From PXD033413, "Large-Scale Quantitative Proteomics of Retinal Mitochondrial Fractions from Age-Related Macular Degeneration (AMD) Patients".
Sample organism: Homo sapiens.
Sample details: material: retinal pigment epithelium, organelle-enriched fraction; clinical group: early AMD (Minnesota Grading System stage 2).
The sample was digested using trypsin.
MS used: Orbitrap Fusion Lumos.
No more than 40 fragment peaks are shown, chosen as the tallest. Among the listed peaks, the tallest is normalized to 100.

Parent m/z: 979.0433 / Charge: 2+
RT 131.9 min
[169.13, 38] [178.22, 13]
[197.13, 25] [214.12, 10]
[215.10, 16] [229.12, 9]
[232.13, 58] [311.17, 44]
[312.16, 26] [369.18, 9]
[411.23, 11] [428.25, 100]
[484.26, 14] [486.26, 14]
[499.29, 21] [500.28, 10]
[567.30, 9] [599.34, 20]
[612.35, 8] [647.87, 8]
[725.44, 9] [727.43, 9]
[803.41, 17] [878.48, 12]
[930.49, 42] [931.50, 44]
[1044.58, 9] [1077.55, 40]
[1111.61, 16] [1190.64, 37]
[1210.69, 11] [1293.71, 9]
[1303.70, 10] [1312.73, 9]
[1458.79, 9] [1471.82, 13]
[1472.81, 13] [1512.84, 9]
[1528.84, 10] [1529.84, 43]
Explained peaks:
y2 +NV	232.13
y4 +PV	428.25
y5 +A	499.29
y14	1471.82
b2 +VE	229.12
b5 +TGV	486.26
b6 +L	599.34
b7 +K	727.43
b11	1111.61
b12 +V	1210.69
b14 +TF	1458.79
b15 +A	1529.84
y2-18	214.12
y2-17	215.10
y4-17	411.23
b3-18	312.16
b4-18	369.18
b13-18	1293.71
b15-17	1512.84
PV-28 internal	169.13
PV internal	197.13
PVN internal	311.17
PGMVV internal	484.26
y14 13C	1472.81
Potential peptides:
* VETGVLKPGMVVTFAPVNV - near certain
Molecular formula: C90H149N21O25S
Precursor mass error: -1.7 ppm
Matched intensity: 66%
Neutral mass: 1956.072 Da
Order taken from the database: V1-E2, T3-V5, P8-V11, T13-F14, P16-V17, N18-V19